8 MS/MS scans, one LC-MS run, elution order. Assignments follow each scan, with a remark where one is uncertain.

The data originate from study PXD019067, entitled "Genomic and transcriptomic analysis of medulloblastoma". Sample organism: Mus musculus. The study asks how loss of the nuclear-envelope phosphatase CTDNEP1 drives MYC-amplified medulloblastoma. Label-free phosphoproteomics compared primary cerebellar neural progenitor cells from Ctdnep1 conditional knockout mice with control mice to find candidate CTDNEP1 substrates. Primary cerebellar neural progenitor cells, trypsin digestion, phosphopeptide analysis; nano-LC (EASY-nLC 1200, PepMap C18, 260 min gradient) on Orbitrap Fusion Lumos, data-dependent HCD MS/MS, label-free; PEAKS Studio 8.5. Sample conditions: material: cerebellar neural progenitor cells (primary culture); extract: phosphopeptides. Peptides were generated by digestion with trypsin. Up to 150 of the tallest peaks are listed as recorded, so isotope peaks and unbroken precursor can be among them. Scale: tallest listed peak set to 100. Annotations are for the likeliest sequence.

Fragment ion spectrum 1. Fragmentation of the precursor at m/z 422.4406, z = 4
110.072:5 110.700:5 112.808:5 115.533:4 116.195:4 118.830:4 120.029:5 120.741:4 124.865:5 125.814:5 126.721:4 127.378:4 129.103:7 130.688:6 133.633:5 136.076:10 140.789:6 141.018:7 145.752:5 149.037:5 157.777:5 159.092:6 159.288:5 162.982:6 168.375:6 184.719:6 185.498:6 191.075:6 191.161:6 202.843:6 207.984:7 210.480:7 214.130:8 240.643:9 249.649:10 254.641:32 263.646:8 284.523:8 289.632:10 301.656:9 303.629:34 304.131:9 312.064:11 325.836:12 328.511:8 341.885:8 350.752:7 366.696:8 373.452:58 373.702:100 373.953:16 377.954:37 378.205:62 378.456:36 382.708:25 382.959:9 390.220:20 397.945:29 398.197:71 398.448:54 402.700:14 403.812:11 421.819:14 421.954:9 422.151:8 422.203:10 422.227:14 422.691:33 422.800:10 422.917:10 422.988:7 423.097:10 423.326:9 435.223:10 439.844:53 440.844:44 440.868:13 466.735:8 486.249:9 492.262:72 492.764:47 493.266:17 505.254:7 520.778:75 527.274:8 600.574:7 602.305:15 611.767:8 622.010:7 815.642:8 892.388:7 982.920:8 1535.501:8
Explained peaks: W immonium at 159.092 | b2 at 214.130 | y5++ at 301.656 | b5-H3PO4++ at 303.629 | b5-H3PO4++ 13C at 304.131 | y8+++ at 328.511 | prec-H3PO4++++ at 397.945 | y7-NH3++ at 435.223 | y8++ at 492.262 | y8++ 13C at 492.764 | y8++ 13C2 at 493.266 | y4 at 505.254 | y5 at 602.305
Potential peptides:
- GRS(ph)RS(ph)PQRPGWSR, 0.90
Species: Mus musculus

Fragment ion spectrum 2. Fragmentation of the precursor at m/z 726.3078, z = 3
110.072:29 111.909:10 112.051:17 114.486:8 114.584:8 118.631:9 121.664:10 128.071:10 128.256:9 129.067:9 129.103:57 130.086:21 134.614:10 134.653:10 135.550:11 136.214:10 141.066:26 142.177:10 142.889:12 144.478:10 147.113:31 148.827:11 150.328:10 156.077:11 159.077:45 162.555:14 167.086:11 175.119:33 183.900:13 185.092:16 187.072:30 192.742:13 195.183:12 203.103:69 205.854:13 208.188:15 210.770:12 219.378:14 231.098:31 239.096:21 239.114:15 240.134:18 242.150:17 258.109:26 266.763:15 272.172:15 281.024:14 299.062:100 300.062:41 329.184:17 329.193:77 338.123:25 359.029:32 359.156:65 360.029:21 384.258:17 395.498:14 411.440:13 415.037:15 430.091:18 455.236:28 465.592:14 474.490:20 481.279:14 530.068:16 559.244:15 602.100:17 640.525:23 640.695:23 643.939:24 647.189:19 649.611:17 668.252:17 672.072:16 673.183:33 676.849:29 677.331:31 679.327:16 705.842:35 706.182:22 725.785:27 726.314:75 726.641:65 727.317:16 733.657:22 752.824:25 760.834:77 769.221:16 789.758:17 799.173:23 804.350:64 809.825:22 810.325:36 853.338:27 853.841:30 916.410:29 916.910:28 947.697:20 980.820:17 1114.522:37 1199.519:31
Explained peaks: H immonium at 110.072 | y1 at 175.119 | a2 at 203.103 | b2 at 231.098 | internal QLS at 329.184 | y3 at 329.193 | b3 at 359.156 | y5-H3PO4 at 455.236 | y17+++ at 649.611 | y7-H3PO4 at 679.327 | y14-H3PO4++ at 760.834 | y14++ at 809.825 | y14++ 13C at 810.325 | y15++ at 853.338 | y15++ 13C at 853.841 | y11-H3PO4 at 1199.519
Potential peptides:
- TEQLSPSHYNDQSHGS(ph)PGR, 0.90
- TEQLSPSHYNDQS(ph)HGSPGR, 0.05
Localization is not certain.
Species: Mus musculus

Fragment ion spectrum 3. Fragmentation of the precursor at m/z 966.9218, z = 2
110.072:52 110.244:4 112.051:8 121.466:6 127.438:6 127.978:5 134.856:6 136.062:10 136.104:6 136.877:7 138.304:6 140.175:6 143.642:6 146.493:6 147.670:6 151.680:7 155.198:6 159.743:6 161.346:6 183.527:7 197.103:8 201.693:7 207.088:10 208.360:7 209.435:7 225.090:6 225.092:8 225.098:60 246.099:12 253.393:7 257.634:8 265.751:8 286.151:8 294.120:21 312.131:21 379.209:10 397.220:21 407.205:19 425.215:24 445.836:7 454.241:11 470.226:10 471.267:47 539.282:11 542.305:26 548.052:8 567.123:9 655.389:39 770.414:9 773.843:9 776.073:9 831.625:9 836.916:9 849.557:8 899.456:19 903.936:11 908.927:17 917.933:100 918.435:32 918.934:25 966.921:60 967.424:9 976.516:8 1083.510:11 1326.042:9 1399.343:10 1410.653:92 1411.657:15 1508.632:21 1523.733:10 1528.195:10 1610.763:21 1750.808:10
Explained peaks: H immonium at 110.072 | a2 at 197.103 | b2-H2O at 207.088 | b2 at 225.098 | y2-NH3 at 286.151 | b3-H2O at 294.120 | b3 at 312.131 | a4 at 397.220 | b4-H2O at 407.205 | b4 at 425.215 | y4-NH3 at 454.241 | y4 at 471.267 | y5 at 542.305 | y6 at 655.389 | y7 at 770.414 | y8 at 899.456 | prec-H3PO4++ at 917.933 | prec-H3PO4++ 13C at 918.435 | prec-H3PO4++ 13C2 at 918.934 | prec++ at 966.921 | prec++ 13C at 967.424 | y10-H3PO4 at 1083.510 | y13-H3PO4 at 1410.653 | y13-H3PO4 13C at 1411.657 | y13 at 1508.632 | y14-H3PO4 at 1523.733 | y15-H3PO4 at 1610.763
Potential peptides:
- HSSLPTES(ph)DEDIAPAQR, 0.90
- HSSLPT(ph)ESDEDIAPAQR, 0.05
Localization is not certain.
Species: Mus musculus

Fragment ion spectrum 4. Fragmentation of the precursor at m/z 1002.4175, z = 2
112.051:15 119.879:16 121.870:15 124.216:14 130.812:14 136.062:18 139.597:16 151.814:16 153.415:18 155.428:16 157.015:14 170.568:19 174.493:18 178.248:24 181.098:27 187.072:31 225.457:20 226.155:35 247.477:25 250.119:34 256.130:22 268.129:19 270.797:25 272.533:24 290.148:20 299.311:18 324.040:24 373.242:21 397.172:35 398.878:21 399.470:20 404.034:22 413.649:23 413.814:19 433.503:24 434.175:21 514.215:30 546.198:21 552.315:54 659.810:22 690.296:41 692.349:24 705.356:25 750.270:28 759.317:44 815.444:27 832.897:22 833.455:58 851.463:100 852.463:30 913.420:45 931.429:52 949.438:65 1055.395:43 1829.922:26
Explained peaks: b2 at 226.155 | internal PAS at 256.130 | internal PTEGE at 514.215 | b6-H3PO4 at 552.315 | y7 at 690.296 | y8-H3PO4 at 759.317 | b9-H3PO4 at 851.463 | b9-H3PO4 13C at 852.463 | b9-H2O at 931.429 | b9 at 949.438 | y10 at 1055.395
Potential peptides:
- KPASVS(ph)PTTPTS(ph)PTEGEAS, 0.70
- KPAS(ph)VSPTTPTS(ph)PTEGEAS, 0.15
Localization is not certain.
Species: Mus musculus

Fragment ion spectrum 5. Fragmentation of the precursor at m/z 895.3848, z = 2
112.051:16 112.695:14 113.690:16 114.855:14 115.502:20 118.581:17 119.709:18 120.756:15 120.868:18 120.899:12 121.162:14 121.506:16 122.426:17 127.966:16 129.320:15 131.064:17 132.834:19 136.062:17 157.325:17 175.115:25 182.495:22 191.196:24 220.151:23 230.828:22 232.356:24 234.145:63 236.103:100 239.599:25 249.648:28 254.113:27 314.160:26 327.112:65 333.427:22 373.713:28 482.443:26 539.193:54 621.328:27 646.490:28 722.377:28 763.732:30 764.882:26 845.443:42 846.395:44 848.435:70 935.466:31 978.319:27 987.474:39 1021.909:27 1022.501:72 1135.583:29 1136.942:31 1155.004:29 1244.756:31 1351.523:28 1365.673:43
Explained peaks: y2 at 234.145 | b3-H3PO4 at 327.112 | prec-H3PO4++ at 846.395 | y8 at 848.435 | y9 at 935.466 | y10 at 1022.501 | y11 at 1135.583 | y13 at 1365.673
Potential peptides:
- S(ph)PC(cam)ETISSPSSTLESK, 0.90
Species: Mus musculus

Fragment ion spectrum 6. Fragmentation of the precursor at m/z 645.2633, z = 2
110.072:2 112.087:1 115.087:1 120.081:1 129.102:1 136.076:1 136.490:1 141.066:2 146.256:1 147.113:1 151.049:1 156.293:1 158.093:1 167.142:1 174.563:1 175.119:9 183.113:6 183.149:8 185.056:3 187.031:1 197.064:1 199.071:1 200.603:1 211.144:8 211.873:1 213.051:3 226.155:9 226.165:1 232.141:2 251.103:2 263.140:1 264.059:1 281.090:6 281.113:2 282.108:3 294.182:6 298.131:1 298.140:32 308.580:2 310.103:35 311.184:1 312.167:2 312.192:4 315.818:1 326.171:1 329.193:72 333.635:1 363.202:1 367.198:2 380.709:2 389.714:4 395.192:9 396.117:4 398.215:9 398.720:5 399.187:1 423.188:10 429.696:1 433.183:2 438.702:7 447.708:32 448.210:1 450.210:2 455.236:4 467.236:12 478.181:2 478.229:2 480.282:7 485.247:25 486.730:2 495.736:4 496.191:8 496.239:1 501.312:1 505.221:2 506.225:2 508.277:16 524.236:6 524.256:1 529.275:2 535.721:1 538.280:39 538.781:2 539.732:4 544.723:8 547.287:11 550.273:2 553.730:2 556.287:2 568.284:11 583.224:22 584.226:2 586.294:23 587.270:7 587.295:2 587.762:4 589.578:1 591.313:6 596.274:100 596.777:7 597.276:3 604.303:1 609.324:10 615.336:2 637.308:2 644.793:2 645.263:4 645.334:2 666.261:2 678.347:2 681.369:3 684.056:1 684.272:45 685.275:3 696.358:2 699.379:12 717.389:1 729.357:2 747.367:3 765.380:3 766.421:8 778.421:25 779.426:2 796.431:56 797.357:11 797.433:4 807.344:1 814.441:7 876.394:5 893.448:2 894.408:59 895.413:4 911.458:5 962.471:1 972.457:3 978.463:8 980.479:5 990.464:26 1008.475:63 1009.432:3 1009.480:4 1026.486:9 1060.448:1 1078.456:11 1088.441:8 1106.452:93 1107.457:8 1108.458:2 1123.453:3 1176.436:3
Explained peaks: R-NH3 immonium at 112.087 | y1-NH3 at 158.093 | y1 at 175.119 | b2-H3PO4 at 183.113 | internal PL-CO at 183.149 | internal PL at 211.144 | y2 at 232.141 | b2 at 281.090 | internal PLT-H2O at 294.182 | b3-H3PO4 at 298.140 | y3-H2O at 311.184 | y3-NH3 at 312.167 | internal PLT at 312.192 | internal DPL at 326.171 | y3 at 329.193 | y6-H2O++ at 333.635 | b4-H3PO4 at 395.192 | b3 at 396.117 | y4-H3PO4 at 398.215 | y8-H2O++ at 438.702 | y8++ at 447.708 | y8++ 13C at 448.210 | y4-H2O at 478.181 | y5-H3PO4 at 485.247 | y4 at 496.191 | y9++ at 505.221 | b5-H3PO4 at 508.277 | y10-H3PO4++ at 539.732 | y5 at 583.224 | y5 13C at 584.226 | y6-H3PO4 at 586.294 | y6-H3PO4 13C at 587.295 | prec-H3PO4++ at 596.274 | prec-H3PO4++ 13C at 596.777 | prec-H3PO4++ 13C2 at 597.276 | b6-H3PO4 at 609.324 | prec++ at 645.263 | y6-H2O at 666.261 | y6 at 684.272 | y6 13C at 685.275 | b7-H3PO4 at 696.358 | y7-H3PO4 at 699.379 | y8-H3PO4 at 796.431 | y7 at 797.357 | y8-H3PO4 13C at 797.433 | y8-H2O at 876.394 | y8 at 894.408 | y8 13C at 895.413 | y9-H3PO4 at 911.458 | y9 at 1009.432 | y10-H3PO4 at 1078.456 | y10 at 1176.436
Potential peptides:
- IS(ph)DPLTSS(ph)PGR, 0.99
Species: Mus musculus

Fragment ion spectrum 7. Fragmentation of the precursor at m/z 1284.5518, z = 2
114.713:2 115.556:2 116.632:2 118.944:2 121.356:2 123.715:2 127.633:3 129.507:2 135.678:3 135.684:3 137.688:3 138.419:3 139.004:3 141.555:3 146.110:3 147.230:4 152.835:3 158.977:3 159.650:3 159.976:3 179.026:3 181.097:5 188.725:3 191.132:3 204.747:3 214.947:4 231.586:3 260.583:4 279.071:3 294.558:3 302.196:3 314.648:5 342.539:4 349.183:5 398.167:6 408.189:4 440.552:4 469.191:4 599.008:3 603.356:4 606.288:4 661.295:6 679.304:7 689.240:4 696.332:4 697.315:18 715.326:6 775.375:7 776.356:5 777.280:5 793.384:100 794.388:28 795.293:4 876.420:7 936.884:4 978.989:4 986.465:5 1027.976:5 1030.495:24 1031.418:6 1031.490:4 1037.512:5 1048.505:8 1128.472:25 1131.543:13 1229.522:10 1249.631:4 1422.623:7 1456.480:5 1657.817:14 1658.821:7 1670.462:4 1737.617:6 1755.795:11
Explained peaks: y3 at 349.183 | y6-NH3 at 679.304 | y6 at 696.332 | b8-H3PO4 at 715.326 | y7-H2O at 775.375 | y7-NH3 at 776.356 | y7 at 793.384 | y7 13C at 794.388 | b8-H2O at 795.293 | y8-H3PO4 at 876.420 | y20-H3PO4++ at 978.989 | y20++ at 1027.976 | y10-H3PO4 at 1030.495 | y9 at 1031.418 | y10-H3PO4 13C at 1031.490 | y10 at 1128.472 | y11-H3PO4 at 1131.543 | y11 at 1229.522 | b15-H2O at 1422.623 | y17-H3PO4 at 1657.817 | y17-H3PO4 13C at 1658.821 | y17 at 1755.795
Potential peptides:
- SGTST(ph)PTTPGSTAITPGT(ph)PPSYSSR, 0.40
- SGTS(ph)TPTTPGSTAITPGT(ph)PPSYSSR, 0.20
- S(ph)GTSTPTTPGSTAITPGT(ph)PPSYSSR, 0.15
- SGT(ph)STPTTPGSTAITPGT(ph)PPSYSSR, 0.10
Localization is not certain.
Species: Mus musculus

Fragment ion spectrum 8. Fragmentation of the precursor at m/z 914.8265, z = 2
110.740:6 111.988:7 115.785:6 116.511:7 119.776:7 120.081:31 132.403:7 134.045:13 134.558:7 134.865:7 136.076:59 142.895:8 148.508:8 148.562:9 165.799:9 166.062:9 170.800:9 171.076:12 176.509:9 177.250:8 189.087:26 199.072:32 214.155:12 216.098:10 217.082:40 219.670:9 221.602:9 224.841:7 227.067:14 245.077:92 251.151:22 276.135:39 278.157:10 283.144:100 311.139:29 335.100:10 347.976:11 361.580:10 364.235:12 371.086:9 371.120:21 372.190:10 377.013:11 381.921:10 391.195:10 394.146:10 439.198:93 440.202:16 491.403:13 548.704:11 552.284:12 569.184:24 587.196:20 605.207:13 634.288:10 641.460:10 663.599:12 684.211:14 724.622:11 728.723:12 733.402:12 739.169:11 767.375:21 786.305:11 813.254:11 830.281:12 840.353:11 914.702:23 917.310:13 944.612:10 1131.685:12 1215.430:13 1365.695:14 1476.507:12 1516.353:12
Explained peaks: F immonium at 120.081 | y1 at 134.045 | Y immonium at 136.076 | y2-H2O at 245.077 | a2 at 283.144 | b2 at 311.139 | b3 at 439.198 | b3 13C at 440.202 | b4 at 552.284 | y6-H3PO4 at 605.207 | b6 at 767.375
Potential peptides:
- YFQISQDEDGS(ph)ESED, 0.55
- YFQISQDEDGSES(ph)ED, 0.35
Localization is not certain.
Species: Mus musculus